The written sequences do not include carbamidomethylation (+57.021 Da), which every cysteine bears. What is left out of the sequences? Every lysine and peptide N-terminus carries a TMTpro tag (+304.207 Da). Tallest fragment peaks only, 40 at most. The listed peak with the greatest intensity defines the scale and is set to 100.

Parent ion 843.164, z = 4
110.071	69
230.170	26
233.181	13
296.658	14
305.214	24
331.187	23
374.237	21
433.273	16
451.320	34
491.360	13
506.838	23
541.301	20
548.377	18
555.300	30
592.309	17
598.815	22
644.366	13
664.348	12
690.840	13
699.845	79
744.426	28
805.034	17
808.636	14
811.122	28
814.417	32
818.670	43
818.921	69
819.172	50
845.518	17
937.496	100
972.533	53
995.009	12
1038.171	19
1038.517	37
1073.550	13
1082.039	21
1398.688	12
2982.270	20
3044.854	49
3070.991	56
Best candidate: QLS(+79.97)LDEHSSDPSSDSLCDKEK (99%)
Modifications: phosphorylation on S3; Elemental formula: C119[13C]21H229N30[15N]6O54PS; Share of listed intensity explained: 62%; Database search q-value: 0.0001; Protein: Ral GTPase activating protein, alpha subunit 1 (Ralgapa1, A0A2I3BRX9); Location: 991-1011; Taxon: Mus musculus; Residues the ladder does not order: L2-H7, P11-D14, S15-L16, C17-D18, K19-E20
What each peak is:
110.071	69 (H immonium)
230.170	26 (?)
233.181	13 (?)
296.658	14 (?)
305.214	24 (whole tag)
331.187	23 (?)
374.237	21 (?)
433.273	16 (b1+)
451.320	34 (y1+)
491.360	13 (?)
506.838	23 (y3++)
541.301	20 (?)
548.377	18 (?)
555.300	30 (b7-H3PO4++)
592.309	17 (?)
598.815	22 (b8-H3PO4++)
644.366	13 (y5++)
664.348	12 (?)
690.840	13 (?)
699.845	79 (b10-H3PO4++)
744.426	28 (y7++)
805.034	17 (?)
808.636	14 (?)
811.122	28 (?)
814.417	32 (?)
818.670	43 (prec-H3PO4++++)
818.921	69 (prec-H3PO4++++ 13C)
819.172	50 (prec-H3PO4++++ 13C2)
845.518	17 (?)
937.496	100 (y11++)
972.533	53 (b6-H3PO4+)
995.009	12 (y12++)
1038.171	19 (?)
1038.517	37 (y13++)
1073.550	13 (?)
1082.039	21 (y14++)
1398.688	12 (b10-H3PO4+)
2982.270	20 (?)
3044.854	49 (?)
3070.991	56 (?)

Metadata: The analysed material came from Mus musculus. The sample: material: whole brain; time: postnatal day 21; extract: phosphopeptide immunoaffinity enrichment. Proteins were proteolysed with trypsin. Instrument: Orbitrap Fusion (fragmentation by HCD).